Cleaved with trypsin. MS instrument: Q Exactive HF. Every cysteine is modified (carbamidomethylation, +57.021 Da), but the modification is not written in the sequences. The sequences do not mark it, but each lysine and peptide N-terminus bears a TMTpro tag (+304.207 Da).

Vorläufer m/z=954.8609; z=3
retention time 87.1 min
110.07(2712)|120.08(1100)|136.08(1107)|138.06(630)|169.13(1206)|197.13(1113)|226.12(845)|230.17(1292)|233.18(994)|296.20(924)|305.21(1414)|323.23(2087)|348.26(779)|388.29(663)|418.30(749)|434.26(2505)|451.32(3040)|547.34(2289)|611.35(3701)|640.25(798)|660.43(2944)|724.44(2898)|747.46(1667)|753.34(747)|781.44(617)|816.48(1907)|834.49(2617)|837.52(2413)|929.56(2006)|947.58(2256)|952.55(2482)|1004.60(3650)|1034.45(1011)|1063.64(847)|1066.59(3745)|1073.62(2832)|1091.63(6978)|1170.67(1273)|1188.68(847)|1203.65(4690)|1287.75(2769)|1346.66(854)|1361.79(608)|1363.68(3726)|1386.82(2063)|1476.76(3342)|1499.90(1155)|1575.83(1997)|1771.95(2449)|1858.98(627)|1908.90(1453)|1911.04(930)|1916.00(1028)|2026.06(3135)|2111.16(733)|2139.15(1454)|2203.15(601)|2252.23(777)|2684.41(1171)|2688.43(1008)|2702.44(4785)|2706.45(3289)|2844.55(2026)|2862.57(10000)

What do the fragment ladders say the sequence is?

Since the precursor at m/z 954.8609 has charge 3+, its neutral mass is 2861.561 Da.

In the y series, reading runs from the C-terminus and begins at water plus a proton (19.018):
y1 451.32: +432.30 = K(+304.21)
y2 611.35: +160.03 = C(+57.02)
y3 724.44: +113.09 = L/I
y4 837.52: +113.08 = L/I
y5 952.55: +115.03 = D
y6 1066.59: +114.04 = N
y7 1203.65: +137.06 = H
y8 1363.68: +160.03 = C(+57.02)
y9 1476.76: +113.08 = L/I
y10 1575.83: +99.07 = V
y12 1771.95: +196.12 = tentatively P + V, order unknown
y13 1858.98: +87.03 = S
y14 1916.00: +57.02 = G
y ion 2203.15: +287.15 = tentatively M + R, order unknown
Last y ion to MH+: 659.42 = a gap of unknown composition

b-ion ladder, read starting at the N-terminus, from a single proton (1.007):
b1 434.26: +433.25 = E with the terminal +304.21
b2 547.34: +113.08 = L/I
b3 660.43: +113.09 = L/I
b4 747.46: +87.03 = S
b5 834.49: +87.03 = S
b6 947.58: +113.09 = L/I
b7 1004.60: +57.02 = G
b8 1091.63: +87.03 = S
b9 1188.68: +97.05 = P
b10 1287.75: +99.07 = V
b11 1386.82: +99.07 = V
b12 1499.90: +113.08 = L/I
b ion 1911.04: +411.14 = a gap of unknown composition
b ion 2026.06: +115.02 = D
b ion 2139.15: +113.09 = L/I
b ion 2252.23: +113.08 = L/I
Going from the last b ion to the whole peptide (MH+ minus water): 592.33 = tentatively C(+57.02) + K(+304.21), order unknown

With a calculated mass of 2861.564 Da, EILSSLGSPVVLCHNDLLCK is the matched peptide. The mass differences alone cannot distinguish L from I.

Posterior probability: 0.99
Labelled peaks: 451.32 (y1); 611.35 (y2); 724.44 (y3); 837.52 (y4); 952.55 (y5); 1066.59 (y6); 1203.65 (y7); 1363.68 (y8); 1476.76 (y9); 1575.83 (y10); 1771.95 (y12); 1858.98 (y13); 1916.00 (y14); 2203.15 (y17); 434.26 (b1); 547.34 (b2); 660.43 (b3); 747.46 (b4); 834.49 (b5); 947.58 (b6); 1004.60 (b7); 1091.63 (b8); 1188.68 (b9); 1287.75 (b10); 1386.82 (b11); 1499.90 (b12); 1911.04 (b15); 2026.06 (b16); 2139.15 (b17); 2252.23 (b18); 1346.66 (y8-NH3); 816.48 (b5-H2O); 929.56 (b6-H2O); 1073.62 (b8-H2O); 1170.67 (b9-H2O); 1063.64 (a8); 2111.16 (a17); 2862.57 (prec); 169.13 (internal-PV-CO); 197.13 (internal-PV); 296.20 (internal-PVV); 110.07 (immonium H); 305.21 (intact tag)